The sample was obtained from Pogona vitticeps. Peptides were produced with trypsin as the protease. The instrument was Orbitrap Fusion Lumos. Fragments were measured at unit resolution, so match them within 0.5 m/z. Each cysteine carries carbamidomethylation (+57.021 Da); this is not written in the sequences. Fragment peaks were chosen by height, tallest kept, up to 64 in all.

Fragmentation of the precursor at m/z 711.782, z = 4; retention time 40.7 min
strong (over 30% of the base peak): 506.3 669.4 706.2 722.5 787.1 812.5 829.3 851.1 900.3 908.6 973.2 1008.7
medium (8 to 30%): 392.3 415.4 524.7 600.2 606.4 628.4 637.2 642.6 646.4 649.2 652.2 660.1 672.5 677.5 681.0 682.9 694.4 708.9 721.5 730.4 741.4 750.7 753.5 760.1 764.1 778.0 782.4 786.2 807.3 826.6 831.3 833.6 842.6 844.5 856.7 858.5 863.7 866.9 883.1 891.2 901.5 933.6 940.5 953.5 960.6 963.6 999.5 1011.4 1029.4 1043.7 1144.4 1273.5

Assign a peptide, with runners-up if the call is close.
1. CGESGHLAKDCDLQEDEACYNCGR (0.99)

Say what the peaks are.
392.3: y3
415.4: y6^2
506.3: y4
628.4: b6
669.4: y5
722.5: b13^2
741.4: b7
812.5: b8
829.3: y6
833.6: y21^3
851.1: b15^2
900.3: y7
901.5: y7 iso1
908.6: b16^2
940.5: b9
973.2: b17^2
1008.7: b18^2
1029.4: y8
1144.4: y9
1273.5: y10